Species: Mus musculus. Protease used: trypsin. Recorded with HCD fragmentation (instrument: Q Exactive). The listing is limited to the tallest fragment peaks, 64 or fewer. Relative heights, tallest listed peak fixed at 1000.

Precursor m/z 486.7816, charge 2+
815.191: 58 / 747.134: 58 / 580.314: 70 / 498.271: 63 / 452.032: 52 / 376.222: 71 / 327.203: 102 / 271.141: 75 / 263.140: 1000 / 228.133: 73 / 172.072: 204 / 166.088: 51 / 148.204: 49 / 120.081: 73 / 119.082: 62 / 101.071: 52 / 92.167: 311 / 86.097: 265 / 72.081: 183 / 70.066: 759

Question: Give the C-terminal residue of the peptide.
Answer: Phenylalanine, F.

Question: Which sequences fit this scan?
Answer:
- GNVQVVIPF [0.99]

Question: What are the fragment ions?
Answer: 166.088 = y1; 263.140 = y2; 376.222 = y3; 172.072 = b2; 271.141 = b3; 498.271 = b5; 580.314 = b6-NH3; 228.133 = internal VQ; 327.203 = internal VQV; 70.066 = imm(P); 72.081 = imm(V); 86.097 = imm(L/I); 101.071 = imm(Q); 120.081 = imm(F)

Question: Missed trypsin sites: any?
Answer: No missed sites.

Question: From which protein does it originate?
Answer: Ubiquitin-like modifier-activating enzyme 1 (Uba1, Q02053), residues 605 to 613.

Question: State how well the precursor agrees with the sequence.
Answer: The m/z calculates to 486.7793, so the error is +4.8 ppm.